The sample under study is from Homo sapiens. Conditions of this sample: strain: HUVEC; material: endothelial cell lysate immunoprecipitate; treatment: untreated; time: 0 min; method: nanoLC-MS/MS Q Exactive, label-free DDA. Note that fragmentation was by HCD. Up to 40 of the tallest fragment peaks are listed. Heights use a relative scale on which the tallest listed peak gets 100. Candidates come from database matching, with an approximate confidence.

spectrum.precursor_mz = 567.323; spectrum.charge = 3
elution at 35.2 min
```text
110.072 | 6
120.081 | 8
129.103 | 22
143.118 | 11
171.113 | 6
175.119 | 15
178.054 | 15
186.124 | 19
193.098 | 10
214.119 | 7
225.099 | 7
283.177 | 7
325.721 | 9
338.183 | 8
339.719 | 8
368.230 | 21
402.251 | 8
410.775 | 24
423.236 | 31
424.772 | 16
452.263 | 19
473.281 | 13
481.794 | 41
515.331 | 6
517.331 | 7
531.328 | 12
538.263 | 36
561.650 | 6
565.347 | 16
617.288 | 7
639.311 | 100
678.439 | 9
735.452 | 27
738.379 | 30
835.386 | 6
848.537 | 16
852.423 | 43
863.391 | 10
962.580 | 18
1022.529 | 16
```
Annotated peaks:
639.311,y5
852.423,y7
481.794,b9^2
538.263,y4
423.236,y3
738.379,y6
735.452,b7
368.230,b7^2
186.124,int. NV-CO
452.263,b4
962.580,b9
848.537,b8
424.772,b8^2
1022.529,y9
565.347,b5
175.119,y1
473.281,b9-NH3^2
531.328,b10^2
143.118,int. LG-CO
339.719,b6^2
120.081,imm F
338.183,int. SHL
225.099,int. SH
214.119,int. NV
283.177,b5^2
110.072,imm H
171.113,int. LG
561.650,precursor-NH3^3
Proposed sequence: KVSHLLGINVTDFTR - 99%
Mods: none
Elemental formula: C76H126N22O22
Theoretical neutral mass: 1698.9417 Da
Share of listed intensity explained: 81%
Bond coverage: 10 of 14
Source protein: Myosin-9 (MYH9, P35579)
Protein positions: 373-387
Organism: Homo sapiens